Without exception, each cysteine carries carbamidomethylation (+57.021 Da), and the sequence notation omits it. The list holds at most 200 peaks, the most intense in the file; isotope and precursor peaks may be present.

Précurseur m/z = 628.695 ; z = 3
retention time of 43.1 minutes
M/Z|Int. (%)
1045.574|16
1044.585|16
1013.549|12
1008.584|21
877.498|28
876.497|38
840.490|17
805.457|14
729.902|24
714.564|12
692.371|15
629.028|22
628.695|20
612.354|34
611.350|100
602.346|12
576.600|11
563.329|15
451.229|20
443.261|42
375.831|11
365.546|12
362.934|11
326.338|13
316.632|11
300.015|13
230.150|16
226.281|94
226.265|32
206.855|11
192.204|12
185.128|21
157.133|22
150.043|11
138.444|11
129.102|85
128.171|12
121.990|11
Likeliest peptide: LAAGLHLEAPATKPAPAQK
How sure: strong, 90%
Chemical formula: C85H142N24O24
Cleavages seen: 8 of 18
Protein: Ribosomal protein L19 (CHLRE_02g075700v5, A8IA18)
Position in protein: 181-199
Order taken from the database: L1-A2, A3-L5, L7-E8, P10-A11, T12-K13, P14-A15, P16-K19
Labelled peaks: y1-H2O at 129.102, a2 at 157.133, b2 at 185.128, int(TK) at 230.150, y4 at 443.261, int(HLEA) at 451.229, b6 at 563.329, y6 at 611.350, y6 isotope at 612.354, parent(3+) at 628.695, parent(3+) isotope at 629.028, y14(2+) at 729.902, b8 at 805.457, y8 at 840.490, b9 at 876.497, b9 isotope at 877.498, y10 at 1008.584, b11 at 1044.585

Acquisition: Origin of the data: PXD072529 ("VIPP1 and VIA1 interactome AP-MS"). Species in the dataset: Synechocystis sp. PCC 6803 and Chlamydomonas reinhardtii. The proteins were cleaved with trypsin. Acquired with HCD fragmentation.